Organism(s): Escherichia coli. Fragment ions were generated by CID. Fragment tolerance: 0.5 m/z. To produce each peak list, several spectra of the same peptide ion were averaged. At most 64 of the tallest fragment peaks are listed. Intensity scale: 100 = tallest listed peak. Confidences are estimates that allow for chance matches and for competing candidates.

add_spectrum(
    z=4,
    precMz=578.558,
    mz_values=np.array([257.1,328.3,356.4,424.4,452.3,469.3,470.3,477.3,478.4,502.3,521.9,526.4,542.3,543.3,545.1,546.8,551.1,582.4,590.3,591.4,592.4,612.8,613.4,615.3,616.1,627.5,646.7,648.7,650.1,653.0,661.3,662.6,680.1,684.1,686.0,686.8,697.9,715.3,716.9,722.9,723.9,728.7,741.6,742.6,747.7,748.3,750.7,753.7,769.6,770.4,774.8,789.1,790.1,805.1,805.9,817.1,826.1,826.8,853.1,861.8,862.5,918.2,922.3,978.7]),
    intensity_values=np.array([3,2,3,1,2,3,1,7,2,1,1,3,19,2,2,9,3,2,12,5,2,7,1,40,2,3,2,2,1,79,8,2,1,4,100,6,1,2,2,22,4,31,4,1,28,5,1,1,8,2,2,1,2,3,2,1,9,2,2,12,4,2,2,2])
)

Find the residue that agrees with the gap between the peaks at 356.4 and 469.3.
The difference is 112.9, which corresponds to leucine or isoleucine (L/I), residue mass 113.1.

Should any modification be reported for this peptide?
No reportable modification.

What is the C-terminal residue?
It is lysine (K).

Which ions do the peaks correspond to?
477.3 = y4; 590.3 = y5; 661.3 = y6; 615.3 = y16^3; 653.0 = y17^3; 686.0 = y18^3; 728.7 = y19^3; 747.7 = y20^3; 257.1 = b3; 356.4 = b4; 469.3 = b5; 526.4 = b6; 769.6 = b14^2; 826.1 = b15^2; 861.8 = b16^2; 918.2 = b17^2; 478.4 = y4 M+1; 591.4 = y5 M+1

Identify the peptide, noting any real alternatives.
AGQVLGELDHKPYEIALMQAK, probability 99%